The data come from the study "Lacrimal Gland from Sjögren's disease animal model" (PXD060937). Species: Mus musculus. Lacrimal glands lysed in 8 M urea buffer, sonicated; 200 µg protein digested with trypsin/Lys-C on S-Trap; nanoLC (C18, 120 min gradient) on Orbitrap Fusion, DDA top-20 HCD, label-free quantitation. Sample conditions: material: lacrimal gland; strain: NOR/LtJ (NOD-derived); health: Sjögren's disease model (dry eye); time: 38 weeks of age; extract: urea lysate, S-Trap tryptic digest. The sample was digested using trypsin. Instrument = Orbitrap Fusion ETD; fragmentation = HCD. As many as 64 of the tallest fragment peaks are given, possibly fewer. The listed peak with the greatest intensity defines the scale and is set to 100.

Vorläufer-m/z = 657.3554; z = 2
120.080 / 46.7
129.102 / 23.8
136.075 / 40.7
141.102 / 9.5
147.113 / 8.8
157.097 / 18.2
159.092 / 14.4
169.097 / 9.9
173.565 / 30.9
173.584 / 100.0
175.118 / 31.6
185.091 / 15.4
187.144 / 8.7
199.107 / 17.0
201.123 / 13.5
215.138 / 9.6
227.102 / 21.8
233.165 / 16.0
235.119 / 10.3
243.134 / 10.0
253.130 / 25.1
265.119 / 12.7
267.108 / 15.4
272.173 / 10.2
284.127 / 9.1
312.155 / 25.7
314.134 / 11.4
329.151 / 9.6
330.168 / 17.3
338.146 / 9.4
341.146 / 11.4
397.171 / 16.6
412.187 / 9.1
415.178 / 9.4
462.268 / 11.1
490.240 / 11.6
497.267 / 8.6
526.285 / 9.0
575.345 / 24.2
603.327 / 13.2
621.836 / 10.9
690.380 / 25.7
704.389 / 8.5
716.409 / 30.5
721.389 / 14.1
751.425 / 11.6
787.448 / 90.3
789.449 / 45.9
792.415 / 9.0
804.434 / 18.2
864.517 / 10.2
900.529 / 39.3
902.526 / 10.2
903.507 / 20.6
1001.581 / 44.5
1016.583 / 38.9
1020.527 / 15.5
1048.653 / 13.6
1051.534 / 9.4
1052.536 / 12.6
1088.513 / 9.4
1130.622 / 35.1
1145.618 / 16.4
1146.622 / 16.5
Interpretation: APENIVDLSLSR - 0.99
Modified residues: none | Formula: C56H96N16O20 | Theoretical neutral mass: 1312.6987 Da | Precursor mass error: -1.9 ppm | Intensity explained: 20% | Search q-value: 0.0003 | From protein: Lipocalin 11 (Lcn11, A2BHR2) | Location: 162-173 | Termini: one end was not made by the enzyme | Residues whose order the peaks leave open: S9-S11
Fragment ions: 175.12: y1, 462.27: y4, 575.35: y5, 690.38: y6, 789.45: y7, 902.53: y8, 1016.58: y9, 1145.62: y10, 621.84: y11^2, 169.10: b2, 412.19: b4, 141.10: a2, 1146.62: y10+i